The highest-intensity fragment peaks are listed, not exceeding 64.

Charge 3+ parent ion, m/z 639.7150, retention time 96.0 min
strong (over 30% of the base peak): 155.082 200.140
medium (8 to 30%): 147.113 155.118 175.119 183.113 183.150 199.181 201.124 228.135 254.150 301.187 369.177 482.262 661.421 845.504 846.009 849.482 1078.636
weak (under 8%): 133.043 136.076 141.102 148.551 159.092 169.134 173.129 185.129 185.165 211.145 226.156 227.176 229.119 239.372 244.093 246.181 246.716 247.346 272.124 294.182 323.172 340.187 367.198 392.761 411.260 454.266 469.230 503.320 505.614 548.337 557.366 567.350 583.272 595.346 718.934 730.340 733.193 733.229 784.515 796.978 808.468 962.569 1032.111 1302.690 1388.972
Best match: NLPGVDLLPVDRLNLLR [0.90]
Precursor mass error: +1.3 ppm | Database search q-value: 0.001 | Neutral mass: 1916.123 Da
Peak annotations: 200.14 a(2), 175.12 y(1), 369.18 int PGVD, 228.14 b(2), 846.01 y(15)^2 13C, 1078.64 y(9)-17, 845.50 y(15)^2, 254.15 int PGV, 661.42 y(11)^2, 482.26 int PGVDL, 548.34 y(9)^2, 796.98 y(14)^2, 718.93 y(12)^2, 784.52 y(6), 595.35 int PGVDLL, 392.76 y(6)^2, 272.12 int GVD

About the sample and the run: The proteins had been digested by trypsin. Instrument for these spectra: Q Exactive.